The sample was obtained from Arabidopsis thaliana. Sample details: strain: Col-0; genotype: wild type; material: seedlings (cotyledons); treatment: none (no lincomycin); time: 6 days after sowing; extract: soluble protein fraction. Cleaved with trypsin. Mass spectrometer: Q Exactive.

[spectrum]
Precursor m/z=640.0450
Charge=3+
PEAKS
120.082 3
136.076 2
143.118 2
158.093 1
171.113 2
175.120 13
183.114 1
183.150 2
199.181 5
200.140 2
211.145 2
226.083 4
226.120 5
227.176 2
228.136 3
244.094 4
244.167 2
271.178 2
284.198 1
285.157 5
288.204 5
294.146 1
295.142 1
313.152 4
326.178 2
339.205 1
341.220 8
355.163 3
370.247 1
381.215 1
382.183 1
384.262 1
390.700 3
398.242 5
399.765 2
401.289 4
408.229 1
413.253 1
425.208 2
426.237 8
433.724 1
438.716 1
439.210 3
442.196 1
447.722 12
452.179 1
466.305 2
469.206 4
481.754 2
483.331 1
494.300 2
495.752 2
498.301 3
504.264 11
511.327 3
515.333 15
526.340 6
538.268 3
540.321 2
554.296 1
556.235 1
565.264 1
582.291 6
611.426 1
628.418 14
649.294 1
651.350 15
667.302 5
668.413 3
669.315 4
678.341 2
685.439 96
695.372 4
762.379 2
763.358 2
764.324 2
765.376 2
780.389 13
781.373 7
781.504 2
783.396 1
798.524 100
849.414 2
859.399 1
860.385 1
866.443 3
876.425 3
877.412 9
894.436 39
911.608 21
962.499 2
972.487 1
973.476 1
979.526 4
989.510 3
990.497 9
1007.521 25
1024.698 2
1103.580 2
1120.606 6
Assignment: IPQSPQENLILGLNLLR
Confidence: 95%
Alternatives: PIQSPQENLILGLNLLR (prob. 5%)
Mods: none; Elemental formula: C86H148N24O25; Precursor error: +4.4 ppm; Intensity explained: 82%; Bond coverage: 14 of 16; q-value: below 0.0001; Precursor neutral mass: 1917.113 Da; Order not shown by the fragments: I1-P2, P5-Q6
Assignments under the best match:
| m/z | ion |
|---|---|
| 798.524 | y7 |
| 685.439 | y6 |
| 894.436 | b8 |
| 1007.521 | b9 |
| 911.608 | y8 |
| 515.333 | y4 |
| 651.350 | b6 |
| 628.418 | y5 |
| 780.389 | b7 |
| 175.120 | y1 |
| 877.412 | b8-17 |
| 990.497 | b9-17 |
| 426.237 | b4 |
| 341.220 | int. NLI |
| 582.291 | int. PQENL |
| 1120.606 | b10 |
| 398.242 | a4 |
| 199.181 | int. LI-28 |
| 226.120 | int. PQ |
| 288.204 | y2 |
| 285.157 | int. GLN |
| 469.206 | int. PQEN |
| 244.094 | int. EN |
| 979.526 | a9 |
| 695.372 | int. PQENLI |
| 313.152 | int. PQS |
| 226.083 | int. EN-18 |
| 401.289 | y3 |
| 355.163 | int. PQE |
| 228.136 | int. NL |
| 989.510 | b9-18 |
| 538.268 | int. PQSPQ |
| 876.425 | b8-18 |
| 668.413 | y6-17 |
| 866.443 | a8 |
| 498.301 | y4-17 |
| 227.176 | int. LI |
| 200.140 | int. NL-28 |
| 171.113 | int. LG |
| 271.178 | y2-17 |
| 1103.580 | b10-17 |
| 143.118 | int. LG-28 |
| 781.504 | y7-17 |
| 1024.698 | y9 |
| 399.765 | y7^2 |
| 211.145 | b2 |
| 762.379 | b7-18 |
| 183.150 | a2 |
| 295.142 | int. PQS-18 |
| 339.205 | b3 |
| 284.198 | int. ILG |
| 408.229 | b4-18 |
| 384.262 | y3-17 |
| 158.093 | y1-17 |
| 442.196 | int. SPQE |